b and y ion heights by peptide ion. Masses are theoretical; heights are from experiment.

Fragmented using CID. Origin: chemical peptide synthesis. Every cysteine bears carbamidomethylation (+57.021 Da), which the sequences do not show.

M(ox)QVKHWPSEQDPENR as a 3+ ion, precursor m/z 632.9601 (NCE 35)
- 691.81 ... 100 (b11^2+)
- 515.26 ... 92 (y4)
- 536.24 ... 41 (y9^2+)
- 826.40 ... 23 (b6)
- 804.86 ... 19 (b13^2+)
- 761.86 ... 15 (y12^2+)
- 811.39 ... 13 (y13^2+)
- 1071.47 ... 13 (y9)
- 289.16 ... 12 (y2)
- 570.27 ... 11 (b9^2+)
- 758.34 ... 10 (y6)
- 974.42 ... 8 (y8)
- 413.71 ... 7 (b6^2+)
- 887.39 ... 7 (y7)
- 276.10 ... 5 (b2)
- 375.17 ... 5 (b3)
- 505.75 ... 5 (b8^2+)
- 462.23 ... 4 (b7^2+)
- 697.81 ... 4 (y11^2+)
- 258.13 ... 2 (y4^2+)
- 503.26 ... 2 (b4)
- 640.32 ... 2 (b5)
- 861.88 ... 2 (b14^2+)
- 875.42 ... 2 (y14^2+)
- 379.68 ... 1 (y6^2+)

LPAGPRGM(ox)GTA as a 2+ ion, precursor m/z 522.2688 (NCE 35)
- 465.73 ... 100 (y10^2+)
- 833.39 ... 17 (y9)
- 477.74 ... 15 (b10^2+)
- 762.36 ... 10 (y8)
- 417.20 ... 9 (y9^2+)
- 211.14 ... 7 (b2)
- 282.18 ... 6 (b3)
- 705.33 ... 6 (y7)
- 930.45 ... 4 (y10)
- 339.20 ... 3 (b4)
- 427.22 ... 3 (b9^2+)
- 452.18 ... 3 (y5)
- 398.71 ... 1 (b8^2+)
- 436.26 ... 1 (b5)
- 592.36 ... 1 (b6)

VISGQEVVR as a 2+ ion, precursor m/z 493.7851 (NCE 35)
- 774.41 ... 100 (y7)
- 213.16 ... 23 (b2)
- 485.27 ... 12 (b5)
- 687.38 ... 7 (y6)
- 387.71 ... 6 (y7^2+)
- 444.25 ... 5 (y8^2+)
- 274.19 ... 4 (y2)
- 502.30 ... 4 (y4)
- 175.12 ... 3 (y1)
- 300.19 ... 3 (b3)
- 373.26 ... 3 (y3)
- 812.45 ... 3 (b8)
- 630.36 ... 2 (y5)
- 713.38 ... 2 (b7)
- 614.31 ... 1 (b6)

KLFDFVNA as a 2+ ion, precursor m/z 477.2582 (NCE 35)
- 750.42 ... 100 (b6)
- 432.73 ... 68 (b7^2+)
- 204.10 ... 40 (y2)
- 651.35 ... 30 (b5)
- 864.46 ... 30 (b7)
- 375.71 ... 28 (b6^2+)
- 389.25 ... 15 (b3)
- 303.17 ... 13 (y3)
- 504.28 ... 11 (b4)
- 450.23 ... 10 (y4)
- 565.26 ... 8 (y5)
- 712.33 ... 7 (y6)
- 242.19 ... 6 (b2)
- 825.41 ... 1 (y7)

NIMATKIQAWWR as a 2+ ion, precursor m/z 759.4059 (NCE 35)
- 859.46 ... 100 (y6)
- 645.84 ... 90 (y10^2+)
- 746.37 ... 54 (y5)
- 1088.60 ... 46 (y8)
- 1159.64 ... 40 (y9)
- 987.55 ... 38 (y7)
- 618.31 ... 32 (y4)
- 1290.68 ... 32 (y10)
- 547.28 ... 22 (y3)
- 359.17 ... 16 (b3)
- 772.44 ... 16 (b7)
- 531.26 ... 15 (b5)
- 361.20 ... 12 (y2)
- 900.50 ... 12 (b8)
- 580.32 ... 10 (y9^2+)
- 702.38 ... 10 (y11^2+)
- 971.53 ... 9 (b9)
- 430.21 ... 8 (b4)
- 1157.61 ... 7 (b10)
- 228.13 ... 6 (b2)
- 659.35 ... 6 (b6)
- 544.80 ... 5 (y8^2+)
- 494.28 ... 4 (y7^2+)
- 486.27 ... 3 (b9^2+)
- 672.35 ... 3 (b11^2+)
- 1343.69 ... 3 (b11)
- 579.31 ... 1 (b10^2+)

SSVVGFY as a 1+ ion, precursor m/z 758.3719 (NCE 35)
- 577.30 ... 100 (b6)
- 485.24 ... 29 (y4)
- 373.21 ... 17 (b4)
- 430.23 ... 11 (b5)
- 584.31 ... 6 (y5)
- 274.14 ... 5 (b3)
- 386.17 ... 4 (y3)
- 329.15 ... 3 (y2)

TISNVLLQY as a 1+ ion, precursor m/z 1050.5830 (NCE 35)
- 869.51 ... 100 (b8)
- 741.45 ... 55 (b7)
- 628.37 ... 29 (b6)
- 515.28 ... 17 (b5)
- 836.45 ... 15 (y7)
- 536.31 ... 10 (y4)
- 635.38 ... 4 (y5)
- 749.42 ... 4 (y6)
- 310.14 ... 1 (y2)

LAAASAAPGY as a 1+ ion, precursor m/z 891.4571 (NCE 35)
- 556.31 ... 100 (b7)
- 485.27 ... 18 (b6)
- 407.19 ... 7 (y4)
- 710.38 ... 7 (b9)
- 336.16 ... 5 (y3)
- 327.20 ... 4 (b4)
- 653.36 ... 3 (b8)
- 707.34 ... 3 (y8)
- 414.23 ... 2 (b5)
- 565.26 ... 2 (y6)
- 636.30 ... 2 (y7)
- 478.23 ... 1 (y5)

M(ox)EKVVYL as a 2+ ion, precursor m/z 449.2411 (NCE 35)
- 766.38 ... 100 (b6)
- 603.32 ... 90 (b5)
- 295.17 ... 78 (y2)
- 383.69 ... 52 (b6^2+)
- 132.10 ... 12 (y1)
- 504.25 ... 10 (b4)
- 621.40 ... 8 (y5)
- 394.23 ... 7 (y3)
- 277.09 ... 4 (b2)
- 405.18 ... 4 (b3)
- 375.72 ... 2 (y6^2+)
- 750.44 ... 2 (y6)
- 302.16 ... 1 (b5^2+)
- 493.30 ... 1 (y4)

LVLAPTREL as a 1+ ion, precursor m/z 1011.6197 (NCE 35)
- 898.54 ... 100 (y8)
- 880.53 ... 28 (b8)
- 751.48 ... 23 (b7)
- 615.35 ... 14 (y5)
- 686.38 ... 9 (y6)
- 799.47 ... 4 (y7)
- 397.28 ... 2 (b4)
- 417.25 ... 2 (y3)
- 494.33 ... 1 (b5)

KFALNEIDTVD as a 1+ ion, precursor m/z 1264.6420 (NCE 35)
- 1131.60 ... 100 (b10)
- 931.49 ... 36 (b8)
- 816.46 ... 20 (b7)
- 1032.54 ... 14 (b9)
- 703.38 ... 5 (b6)
- 460.29 ... 3 (b4)
- 918.44 ... 3 (y8)

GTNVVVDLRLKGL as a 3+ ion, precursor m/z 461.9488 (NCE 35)
- 506.83 ... 100 (y9^2+)
- 350.25 ... 84 (y6^2+)
- 613.39 ... 74 (y11^2+)
- 556.36 ... 21 (y10^2+)
- 372.19 ... 20 (b4)
- 430.30 ... 8 (y4)
- 407.76 ... 6 (y7^2+)
- 273.12 ... 5 (b3)
- 159.08 ... 4 (b2)
- 471.26 ... 3 (b5)
- 685.35 ... 3 (b7)
- 570.32 ... 2 (b6)
- 626.87 ... 2 (b12^2+)
- 189.12 ... 1 (y2)